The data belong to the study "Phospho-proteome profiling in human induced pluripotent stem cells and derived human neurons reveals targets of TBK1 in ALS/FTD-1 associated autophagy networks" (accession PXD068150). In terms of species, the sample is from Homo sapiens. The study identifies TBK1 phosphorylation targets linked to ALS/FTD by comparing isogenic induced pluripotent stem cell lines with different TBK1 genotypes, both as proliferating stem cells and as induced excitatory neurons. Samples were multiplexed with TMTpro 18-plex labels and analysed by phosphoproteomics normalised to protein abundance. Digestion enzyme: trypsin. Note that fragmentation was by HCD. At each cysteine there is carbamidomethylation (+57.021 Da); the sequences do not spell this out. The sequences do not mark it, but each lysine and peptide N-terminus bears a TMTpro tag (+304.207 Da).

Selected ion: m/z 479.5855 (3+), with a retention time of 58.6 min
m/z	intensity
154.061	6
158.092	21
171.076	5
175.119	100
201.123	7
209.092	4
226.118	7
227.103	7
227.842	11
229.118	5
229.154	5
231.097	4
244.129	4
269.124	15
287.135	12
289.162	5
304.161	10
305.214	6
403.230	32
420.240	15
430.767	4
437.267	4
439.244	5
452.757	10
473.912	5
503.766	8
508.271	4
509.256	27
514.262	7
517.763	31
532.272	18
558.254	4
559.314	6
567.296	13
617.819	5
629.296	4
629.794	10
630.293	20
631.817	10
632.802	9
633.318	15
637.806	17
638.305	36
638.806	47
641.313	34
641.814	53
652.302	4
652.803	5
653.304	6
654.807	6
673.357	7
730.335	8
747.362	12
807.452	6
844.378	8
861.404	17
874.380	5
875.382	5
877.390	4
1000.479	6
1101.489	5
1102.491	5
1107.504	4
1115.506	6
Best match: DRNNTEVER (0.99)
Elemental formula: C51[13C]7H98N18[15N]2O22; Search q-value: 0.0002; Order taken from the database: none
Peak identities: 175.12 is y1 +R, 304.16 is y2 +E, 403.23 is y3 +V, 532.27 is y4 +E, 633.32 is y5 +T, 747.36 is y6 +N, 861.40 is y7 +N, 509.26 is y8 2+ +R, 420.24 is b1 +D, 517.76 is b6 2+, 567.30 is b7 2+ +V, 631.82 is b8 2+ +E, 158.09 is y1-NH3, 287.14 is y2-NH3, 514.26 is y4-H2O, 730.34 is y6-NH3, 844.38 is y7-NH3, 1000.48 is y8-NH3, 559.31 is b2-NH3, 673.36 is b3-NH3, 473.91 is parent-NH3 3+, 201.12 is int(EV-CO), 229.12 is int(EV), 231.10 is int(TE), 305.21 is whole tag